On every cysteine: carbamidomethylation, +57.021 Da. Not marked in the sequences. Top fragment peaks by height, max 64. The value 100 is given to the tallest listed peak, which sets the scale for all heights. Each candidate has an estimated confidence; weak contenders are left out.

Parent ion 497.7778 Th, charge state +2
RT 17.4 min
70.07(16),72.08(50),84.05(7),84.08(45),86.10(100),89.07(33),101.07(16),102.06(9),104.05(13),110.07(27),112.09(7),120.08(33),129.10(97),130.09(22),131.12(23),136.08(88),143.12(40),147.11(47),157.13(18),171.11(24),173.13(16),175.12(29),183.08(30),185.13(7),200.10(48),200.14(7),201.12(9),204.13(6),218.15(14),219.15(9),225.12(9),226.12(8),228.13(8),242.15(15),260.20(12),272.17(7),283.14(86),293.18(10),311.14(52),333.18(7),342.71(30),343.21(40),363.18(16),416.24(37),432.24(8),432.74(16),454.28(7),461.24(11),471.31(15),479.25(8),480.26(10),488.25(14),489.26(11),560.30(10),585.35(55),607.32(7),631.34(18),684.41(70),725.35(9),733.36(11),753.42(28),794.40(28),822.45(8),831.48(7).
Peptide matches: {"YFVNKPAR": "firm"}
Formula: C47H71N13O11
Precursor error: +1.5 ppm
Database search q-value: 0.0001
Observed mass: 993.541 Da
Stretches of unproven order: P6-A7
Annotation: 70.07 [imm P], 72.08 [imm V], 84.08 [imm K-NH3], 112.09 [imm R-NH3], 120.08 [imm F], 136.08 [imm Y], 175.12 [y1], 283.14 [a2], 293.18 [y5²⁺], 311.14 [b2], 342.71 [y6²⁺], 343.21 [y3], 416.24 [y7²⁺], 454.28 [y4-NH3], 471.31 [y4], 489.26 [precursor-NH3²⁺], 585.35 [y5], 684.41 [y6], 831.48 [y7]

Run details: Digestion protease: trypsin.